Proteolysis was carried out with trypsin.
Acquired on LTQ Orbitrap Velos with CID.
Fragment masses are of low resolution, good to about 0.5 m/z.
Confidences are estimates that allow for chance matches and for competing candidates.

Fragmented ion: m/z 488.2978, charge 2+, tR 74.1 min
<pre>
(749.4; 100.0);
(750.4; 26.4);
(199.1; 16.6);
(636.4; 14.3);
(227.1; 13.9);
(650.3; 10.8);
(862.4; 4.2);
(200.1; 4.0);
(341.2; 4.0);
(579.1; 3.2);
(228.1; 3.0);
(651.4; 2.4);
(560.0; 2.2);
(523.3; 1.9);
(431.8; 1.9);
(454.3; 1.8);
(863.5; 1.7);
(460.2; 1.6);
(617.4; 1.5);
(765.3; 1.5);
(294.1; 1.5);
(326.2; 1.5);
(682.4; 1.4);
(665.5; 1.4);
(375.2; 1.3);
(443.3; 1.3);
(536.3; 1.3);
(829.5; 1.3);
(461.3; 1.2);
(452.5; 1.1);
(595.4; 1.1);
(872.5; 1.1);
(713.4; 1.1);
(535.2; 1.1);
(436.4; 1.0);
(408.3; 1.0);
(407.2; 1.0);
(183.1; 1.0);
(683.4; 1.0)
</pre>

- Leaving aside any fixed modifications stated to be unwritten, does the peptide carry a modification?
  No, there is none to report.

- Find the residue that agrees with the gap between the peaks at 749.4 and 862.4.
  The spacing of 113.0 matches leucine or isoleucine (L/I), whose residue mass is 113.1.

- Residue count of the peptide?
  Length: 8 residues.

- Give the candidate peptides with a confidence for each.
  IIVNEIFK (prob. 99%)

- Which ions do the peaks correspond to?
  {"y6": 749.4, "y6 M+1": 750.4, "a2": 199.1, "b2": 227.1, "y5": 650.3, "y7": 862.4, "y5 M+1": 651.4, "y7 M+1": 863.5}

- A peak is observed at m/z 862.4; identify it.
  The signal at m/z 862.4 corresponds to y7, namely the last 7 residues (IVNEIFK), charge 1+.

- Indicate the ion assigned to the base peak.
  m/z 749.4: y6, the last 6 residues (VNEIFK), charge 1+.

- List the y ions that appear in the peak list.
  y5, y6 and y7.